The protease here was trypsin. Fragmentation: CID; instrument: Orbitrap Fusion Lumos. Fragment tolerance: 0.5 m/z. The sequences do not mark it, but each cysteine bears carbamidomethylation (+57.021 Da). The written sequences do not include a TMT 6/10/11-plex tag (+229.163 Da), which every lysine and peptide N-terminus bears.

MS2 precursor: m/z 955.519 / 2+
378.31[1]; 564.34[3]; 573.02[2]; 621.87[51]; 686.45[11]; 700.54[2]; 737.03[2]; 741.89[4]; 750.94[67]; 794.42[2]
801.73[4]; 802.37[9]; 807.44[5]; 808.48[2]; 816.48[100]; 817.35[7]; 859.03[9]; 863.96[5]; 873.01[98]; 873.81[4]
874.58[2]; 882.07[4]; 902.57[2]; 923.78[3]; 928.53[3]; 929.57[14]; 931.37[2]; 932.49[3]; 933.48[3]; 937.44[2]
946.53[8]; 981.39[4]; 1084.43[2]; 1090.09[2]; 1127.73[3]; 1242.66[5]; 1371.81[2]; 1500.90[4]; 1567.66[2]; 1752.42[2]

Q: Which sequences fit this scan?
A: LKTQPTDEEMLF
P(correct): 0.99
Could also be: nothing close

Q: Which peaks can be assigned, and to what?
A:
m/z 816.48: b_10++
m/z 873.01: b_11++
m/z 750.94: b_9++
m/z 621.87: b_7++
m/z 929.57: b_4
m/z 686.45: b_8++
m/z 946.53: prec-H2O++
m/z 1242.66: b_7
m/z 981.39: y_8
m/z 1500.90: b_9
m/z 801.73: b_3
m/z 564.34: b_6++
m/z 1127.73: b_6
m/z 700.54: b_2
m/z 1371.81: b_8

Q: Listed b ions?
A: b2, b3, b4, b6, b7, b8, b9, b10 and b11.

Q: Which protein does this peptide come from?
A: Acyl-CoA-binding protein (Dbi, P11030), residues 16 to 27.